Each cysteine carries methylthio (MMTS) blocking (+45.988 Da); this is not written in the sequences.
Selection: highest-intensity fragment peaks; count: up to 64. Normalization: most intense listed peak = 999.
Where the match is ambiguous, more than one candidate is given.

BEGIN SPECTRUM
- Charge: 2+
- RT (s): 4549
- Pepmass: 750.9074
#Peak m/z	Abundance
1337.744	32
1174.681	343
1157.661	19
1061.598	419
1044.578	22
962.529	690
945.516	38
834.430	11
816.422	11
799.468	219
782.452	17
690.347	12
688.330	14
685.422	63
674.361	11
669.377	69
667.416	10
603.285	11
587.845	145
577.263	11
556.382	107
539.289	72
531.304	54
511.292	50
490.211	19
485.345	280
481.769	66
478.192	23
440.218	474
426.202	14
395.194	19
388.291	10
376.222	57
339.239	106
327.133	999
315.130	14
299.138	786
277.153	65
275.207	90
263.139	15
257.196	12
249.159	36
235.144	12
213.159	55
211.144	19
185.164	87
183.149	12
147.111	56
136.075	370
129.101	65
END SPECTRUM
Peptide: YYLVYNEAPIKK
Certainty: very high, 99%
Modified residues: none; Formula: C73H109N15O19; Calculated monoisotopic mass: 1499.8024 Da; Mass error: -1.4 ppm; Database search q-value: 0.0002; Organism: Heligmosomoides polygyrus; Measured neutral mass: 1499.800 Da
Interpreted peaks: 129.10: y1-H2O, 136.08: Y immonium, 147.11: y1, 183.15: int(PI-CO), 185.16: int(LV-CO), 211.14: int(PI), 213.16: int(LV), 235.14: int(VY-CO), 249.16: int(YL-CO), 257.20: y2-H2O, 263.14: int(VY), 275.21: y2, 277.15: int(YL), 299.14: a2, 315.13: int(NEA), 327.13: b2, 339.24: int(PIK), 376.22: int(YLV), 388.29: y3, 440.22: b3, 478.19: int(YNEA), 481.77: y8++, 485.35: y4, 511.29: a4, 531.30: y9++, 539.29: b4, 556.38: y5, 587.85: y10++, 667.42: y6-H2O, 669.38: y11++, 685.42: y6, 799.47: y7, 962.53: y8, 1044.58: y9-NH3, 1061.60: y9, 1157.66: y10-NH3, 1174.68: y10, 1337.74: y11

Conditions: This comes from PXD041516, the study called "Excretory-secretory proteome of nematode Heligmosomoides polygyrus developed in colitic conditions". This sample is of Heligmosomoides polygyrus bakeri origin. The study compares the excretory-secretory proteins of Heligmosomoides polygyrus bakeri fourth-stage larvae, males and females, that developed in mice with dextran sulphate sodium-induced colitis or in untreated control mice. Larvae were collected six days after infection, cultured by sex, and their secreted proteins identified by LC-MS/MS. The sample: material: excretory-secretory products; time: L4 stage (6 days post infection). Digestion protease: trypsin. The instrument used was LTQ Orbitrap Elite.